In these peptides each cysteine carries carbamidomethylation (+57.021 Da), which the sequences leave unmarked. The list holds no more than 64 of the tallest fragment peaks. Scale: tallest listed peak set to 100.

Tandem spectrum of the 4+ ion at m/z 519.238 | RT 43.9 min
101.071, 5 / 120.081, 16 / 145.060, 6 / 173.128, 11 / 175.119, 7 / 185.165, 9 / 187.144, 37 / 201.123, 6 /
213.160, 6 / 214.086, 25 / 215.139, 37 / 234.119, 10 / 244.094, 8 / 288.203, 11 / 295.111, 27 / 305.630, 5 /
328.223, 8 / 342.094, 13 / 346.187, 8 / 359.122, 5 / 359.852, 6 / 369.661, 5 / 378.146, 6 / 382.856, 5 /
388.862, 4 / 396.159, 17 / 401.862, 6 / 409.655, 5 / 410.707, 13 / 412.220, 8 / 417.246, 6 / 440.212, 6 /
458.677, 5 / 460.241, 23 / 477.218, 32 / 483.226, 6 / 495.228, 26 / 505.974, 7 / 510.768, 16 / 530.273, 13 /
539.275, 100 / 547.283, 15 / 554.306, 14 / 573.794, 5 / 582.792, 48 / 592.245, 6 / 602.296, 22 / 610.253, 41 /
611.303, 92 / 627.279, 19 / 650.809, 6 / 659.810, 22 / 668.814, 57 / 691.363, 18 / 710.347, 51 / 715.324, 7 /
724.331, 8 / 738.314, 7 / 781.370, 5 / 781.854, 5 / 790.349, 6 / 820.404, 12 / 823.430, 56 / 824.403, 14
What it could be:
1. FM[Oxidation]TVDQDGSGTVEHHELR - 99%
Formula: C86H132N26O32S | Calculated monoisotopic mass: 2072.9222 Da | Explained intensity: 65% | From protein: Grancalcin (GCA, P28676) | Observed mass: 2072.923 Da | Order not fixed by the main ion series: F1-M2
Fragment assignments:
- y1, 175.119
- y2, 288.203
- y3, 417.246
- y4, 554.306
- y5, 691.363
- y5^2+, 346.187
- y6, 820.404
- y6^2+, 410.707
- y7^2+, 460.241
- y8^2+, 510.768
- y9^2+, 539.275
- y9^3+, 359.852
- y10^2+, 582.792
- y10^3+, 388.862
- y11^2+, 611.303
- y12^2+, 668.814
- b2, 295.111
- b3, 396.159
- b4, 495.228
- b5, 610.253
- b6, 738.314
- y9-18^2+, 530.273
- y11-18^2+, 602.296
- y12-18^2+, 659.810
- y13-17^2+, 724.331
- b3-18, 378.146
- b4-18, 477.218
- b5-18, 592.245
- int. GS, 145.060
- int. TV-28, 173.128
- int. TV, 201.123
- int. DQ, 244.094
- int. DQD, 359.122
- immonium Q, 101.071
- immonium F, 120.081

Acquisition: Organism(s): Homo sapiens. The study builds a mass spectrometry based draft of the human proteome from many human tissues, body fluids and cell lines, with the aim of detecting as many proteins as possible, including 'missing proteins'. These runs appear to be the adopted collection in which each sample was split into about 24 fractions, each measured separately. Fragmentation was carried out by HCD.